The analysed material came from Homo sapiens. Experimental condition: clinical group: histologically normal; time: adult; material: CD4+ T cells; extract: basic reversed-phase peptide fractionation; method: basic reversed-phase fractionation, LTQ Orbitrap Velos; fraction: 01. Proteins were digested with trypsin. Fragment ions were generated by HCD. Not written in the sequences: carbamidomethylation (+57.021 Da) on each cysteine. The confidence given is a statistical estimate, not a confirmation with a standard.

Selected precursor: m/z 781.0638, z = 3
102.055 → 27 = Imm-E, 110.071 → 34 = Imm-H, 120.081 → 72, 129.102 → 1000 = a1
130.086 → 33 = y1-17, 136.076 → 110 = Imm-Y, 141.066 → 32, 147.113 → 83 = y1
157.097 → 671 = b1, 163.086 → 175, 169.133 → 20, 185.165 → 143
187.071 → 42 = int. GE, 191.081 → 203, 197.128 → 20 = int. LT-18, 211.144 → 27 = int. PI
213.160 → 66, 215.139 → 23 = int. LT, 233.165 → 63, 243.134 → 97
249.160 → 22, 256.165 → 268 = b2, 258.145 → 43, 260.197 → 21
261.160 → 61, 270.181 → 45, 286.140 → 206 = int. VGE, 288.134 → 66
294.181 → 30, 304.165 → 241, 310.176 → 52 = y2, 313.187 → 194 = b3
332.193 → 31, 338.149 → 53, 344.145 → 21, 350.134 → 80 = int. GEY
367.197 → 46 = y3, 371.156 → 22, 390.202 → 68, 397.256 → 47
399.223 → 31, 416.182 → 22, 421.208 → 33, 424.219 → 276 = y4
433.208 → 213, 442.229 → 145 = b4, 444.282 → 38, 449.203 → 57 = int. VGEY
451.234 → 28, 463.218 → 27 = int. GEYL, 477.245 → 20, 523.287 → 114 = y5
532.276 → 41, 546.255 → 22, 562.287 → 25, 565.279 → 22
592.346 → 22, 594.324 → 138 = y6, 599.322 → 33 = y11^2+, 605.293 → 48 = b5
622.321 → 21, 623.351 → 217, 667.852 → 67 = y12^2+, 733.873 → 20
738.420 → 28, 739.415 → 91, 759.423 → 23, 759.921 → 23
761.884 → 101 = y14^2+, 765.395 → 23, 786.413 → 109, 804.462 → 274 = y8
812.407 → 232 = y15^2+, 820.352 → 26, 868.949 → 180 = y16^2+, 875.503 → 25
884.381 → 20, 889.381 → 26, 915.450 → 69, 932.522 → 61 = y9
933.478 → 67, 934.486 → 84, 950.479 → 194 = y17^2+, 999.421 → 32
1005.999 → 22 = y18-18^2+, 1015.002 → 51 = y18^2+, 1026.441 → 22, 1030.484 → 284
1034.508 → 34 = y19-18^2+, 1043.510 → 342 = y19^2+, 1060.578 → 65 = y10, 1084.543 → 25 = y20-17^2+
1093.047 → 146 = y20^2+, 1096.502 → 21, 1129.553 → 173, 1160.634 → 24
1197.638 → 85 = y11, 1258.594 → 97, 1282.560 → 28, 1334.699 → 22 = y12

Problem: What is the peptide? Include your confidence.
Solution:
* [Carbamyl]-IVGEYLTGMHHQQPIAVGGYK 0.99

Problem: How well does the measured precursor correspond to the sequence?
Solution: Against the calculated m/z of 781.0634, the error is +0.5 ppm.

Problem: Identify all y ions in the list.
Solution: y1, y2, y3, y4, y5, y6, y8, y9, y10, y11, y12, y14, y15, y16, y17, y18, y19 and y20.

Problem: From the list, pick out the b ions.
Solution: b1, b2, b3, b4 and b5.

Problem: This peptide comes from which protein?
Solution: [Pyruvate dehydrogenase [acetyl-transferring]]-phosphatase 1, mitochondrial (PDP1, Q9P0J1), residues 432 to 452.